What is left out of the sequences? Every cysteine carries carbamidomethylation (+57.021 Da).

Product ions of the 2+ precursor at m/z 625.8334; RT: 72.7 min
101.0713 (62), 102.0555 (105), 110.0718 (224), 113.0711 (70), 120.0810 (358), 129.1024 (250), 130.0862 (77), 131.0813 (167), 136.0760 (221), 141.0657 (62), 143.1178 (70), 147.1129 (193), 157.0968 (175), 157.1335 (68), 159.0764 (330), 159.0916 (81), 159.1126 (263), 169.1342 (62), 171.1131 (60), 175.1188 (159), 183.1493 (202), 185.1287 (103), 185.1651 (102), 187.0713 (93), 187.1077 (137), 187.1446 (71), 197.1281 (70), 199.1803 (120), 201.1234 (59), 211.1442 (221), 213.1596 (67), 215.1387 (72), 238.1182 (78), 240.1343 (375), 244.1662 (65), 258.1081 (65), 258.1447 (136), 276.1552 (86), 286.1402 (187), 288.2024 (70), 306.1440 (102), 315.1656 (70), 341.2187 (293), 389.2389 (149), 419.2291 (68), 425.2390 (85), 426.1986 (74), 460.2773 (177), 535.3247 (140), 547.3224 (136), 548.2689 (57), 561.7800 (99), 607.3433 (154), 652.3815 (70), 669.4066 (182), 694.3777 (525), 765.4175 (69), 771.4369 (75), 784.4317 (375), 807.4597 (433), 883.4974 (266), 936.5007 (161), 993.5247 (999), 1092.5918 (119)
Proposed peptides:
- ASVGEISFALEK, probability 0.99
Elemental formula: C56H91N13O19; Theoretical neutral mass: 1249.6554 Da; Precursor mass error: -2.5 ppm; Share of listed intensity explained: 61%; Bond coverage: 10 of 11; Neutral mass: 1249.652 Da; Order taken from the database: A1-S2
Fragment ions:
102.0555 imm. E
120.0810 imm. F
129.1024 y1-H2O
130.0862 y1-NH3
131.0813 a2
141.0657 b2-H2O
147.1129 y1
157.0968 int(VG)
157.1335 int(AL-CO)
159.0764 b2
159.1126 int(SV-CO)
185.1287 int(AL)
187.0713 int(GE)
187.1077 int(SV)
201.1234 int(IS)
240.1343 b3-H2O
258.1447 b3
276.1552 y2
286.1402 int(VGE)
306.1440 int(SFA)
315.1656 b4
389.2389 y3
419.2291 int(ISFA)
426.1986 b5-H2O
460.2773 y4
607.3433 y5
694.3777 y6
807.4597 y7
936.5007 y8
993.5247 y9
1092.5918 y10

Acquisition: This sample is of Methylocystis hydrogenophila origin. Conditions of this sample: strain: SC2; material: cells. Protein cleavage by trypsin. Acquisition was done on Q Exactive.